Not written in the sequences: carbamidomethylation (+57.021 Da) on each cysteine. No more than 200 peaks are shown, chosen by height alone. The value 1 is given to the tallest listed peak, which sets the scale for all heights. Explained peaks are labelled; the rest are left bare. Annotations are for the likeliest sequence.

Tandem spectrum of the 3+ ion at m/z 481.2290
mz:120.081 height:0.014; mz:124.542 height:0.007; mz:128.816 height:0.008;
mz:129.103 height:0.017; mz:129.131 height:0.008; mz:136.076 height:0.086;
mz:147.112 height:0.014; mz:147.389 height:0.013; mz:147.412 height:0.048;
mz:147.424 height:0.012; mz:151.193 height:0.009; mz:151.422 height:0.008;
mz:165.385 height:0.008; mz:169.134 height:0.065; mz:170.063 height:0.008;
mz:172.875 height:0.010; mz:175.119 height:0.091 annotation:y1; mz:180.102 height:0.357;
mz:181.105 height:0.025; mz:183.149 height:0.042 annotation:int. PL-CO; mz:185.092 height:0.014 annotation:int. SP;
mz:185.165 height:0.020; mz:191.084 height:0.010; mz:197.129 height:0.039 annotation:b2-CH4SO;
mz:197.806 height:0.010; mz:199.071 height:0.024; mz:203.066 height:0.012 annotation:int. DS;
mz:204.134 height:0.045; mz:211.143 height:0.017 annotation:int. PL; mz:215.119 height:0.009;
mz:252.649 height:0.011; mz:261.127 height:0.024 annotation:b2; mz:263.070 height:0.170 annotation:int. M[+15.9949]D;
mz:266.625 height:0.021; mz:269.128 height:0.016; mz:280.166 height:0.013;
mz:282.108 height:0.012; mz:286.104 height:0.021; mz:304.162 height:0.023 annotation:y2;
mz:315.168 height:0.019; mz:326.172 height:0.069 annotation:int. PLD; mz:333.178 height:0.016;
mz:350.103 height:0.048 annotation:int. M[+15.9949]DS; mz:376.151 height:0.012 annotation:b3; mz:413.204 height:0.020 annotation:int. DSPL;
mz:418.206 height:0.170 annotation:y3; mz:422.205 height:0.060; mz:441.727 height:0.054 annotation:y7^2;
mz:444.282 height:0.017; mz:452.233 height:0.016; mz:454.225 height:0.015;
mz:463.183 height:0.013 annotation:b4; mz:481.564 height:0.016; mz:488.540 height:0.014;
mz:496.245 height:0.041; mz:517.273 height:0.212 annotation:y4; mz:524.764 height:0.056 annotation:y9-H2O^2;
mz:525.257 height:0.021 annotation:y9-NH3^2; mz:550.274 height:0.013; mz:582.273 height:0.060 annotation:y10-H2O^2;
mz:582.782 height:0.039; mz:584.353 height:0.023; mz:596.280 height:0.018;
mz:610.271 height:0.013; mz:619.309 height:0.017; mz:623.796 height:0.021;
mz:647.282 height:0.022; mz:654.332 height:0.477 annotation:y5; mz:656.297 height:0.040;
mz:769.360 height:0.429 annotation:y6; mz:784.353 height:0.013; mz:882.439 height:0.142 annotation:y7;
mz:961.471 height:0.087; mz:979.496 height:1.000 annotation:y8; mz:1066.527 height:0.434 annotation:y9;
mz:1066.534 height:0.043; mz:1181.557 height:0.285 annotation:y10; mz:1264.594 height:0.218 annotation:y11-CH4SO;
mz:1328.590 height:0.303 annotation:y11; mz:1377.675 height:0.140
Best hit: IM[+15.9949]DSPLDHVNER [99%]
Modifications: oxidation on M2 | Formula: C59H96N18O22S | Mass error: -1.1 ppm | Taxon: Trichoplusia ni | Precursor neutral mass: 1440.665 Da

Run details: Species listed for the study: Spodoptera frugiperda and Trichoplusia ni. Recorded for this sample: strain: High Five; material: cells; extract: tryptic peptides, high pH reversed-phase prefractionated; method: MaxQuant Andromeda peak list, HCD FTMS. Digestion: trypsin. Multiply charged fragments may be listed at their singly charged m/z, since the data were charge-deconvoluted.